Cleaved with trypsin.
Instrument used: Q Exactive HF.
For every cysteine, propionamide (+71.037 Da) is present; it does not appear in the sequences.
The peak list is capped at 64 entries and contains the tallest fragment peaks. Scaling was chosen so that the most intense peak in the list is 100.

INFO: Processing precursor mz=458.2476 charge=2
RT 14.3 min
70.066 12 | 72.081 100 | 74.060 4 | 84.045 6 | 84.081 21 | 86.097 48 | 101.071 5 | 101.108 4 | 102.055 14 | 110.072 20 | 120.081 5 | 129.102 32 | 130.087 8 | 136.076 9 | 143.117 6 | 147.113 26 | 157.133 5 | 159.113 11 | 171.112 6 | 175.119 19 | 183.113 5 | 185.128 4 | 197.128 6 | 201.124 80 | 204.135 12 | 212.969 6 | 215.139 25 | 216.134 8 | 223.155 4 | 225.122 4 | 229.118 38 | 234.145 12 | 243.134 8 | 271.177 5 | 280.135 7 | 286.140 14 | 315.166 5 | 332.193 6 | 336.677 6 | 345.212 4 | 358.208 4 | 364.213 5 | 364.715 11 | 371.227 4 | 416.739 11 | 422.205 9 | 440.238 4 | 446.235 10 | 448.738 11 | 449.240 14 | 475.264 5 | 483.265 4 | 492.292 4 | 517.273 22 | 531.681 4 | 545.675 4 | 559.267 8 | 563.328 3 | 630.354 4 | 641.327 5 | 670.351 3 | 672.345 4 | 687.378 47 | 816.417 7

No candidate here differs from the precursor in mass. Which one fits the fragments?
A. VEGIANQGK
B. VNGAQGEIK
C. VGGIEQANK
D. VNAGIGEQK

(A)

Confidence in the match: confident
Fragment matches: 72.081 -> imm(V) | 84.045 -> imm(E-H2O) | 84.081 -> imm(K-NH3) | 86.097 -> imm(L/I) | 101.071 -> imm(Q) | 101.108 -> imm(K) | 102.055 -> imm(E) | 129.102 -> y1-H2O | 130.087 -> y1-NH3 | 143.117 -> internal GI-CO | 147.113 -> y1 | 157.133 -> internal IA-CO | 171.112 -> internal GI | 185.128 -> internal IA | 201.124 -> a2 | 204.135 -> y2 | 229.118 -> b2 | 286.140 -> b3 | 315.166 -> y3-NH3 | 332.193 -> y3 | 446.235 -> y4 | 449.240 -> prec-H2O++ | 517.273 -> y5 | 630.354 -> y6 | 670.351 -> y7-NH3 | 687.378 -> y7 | 816.417 -> y8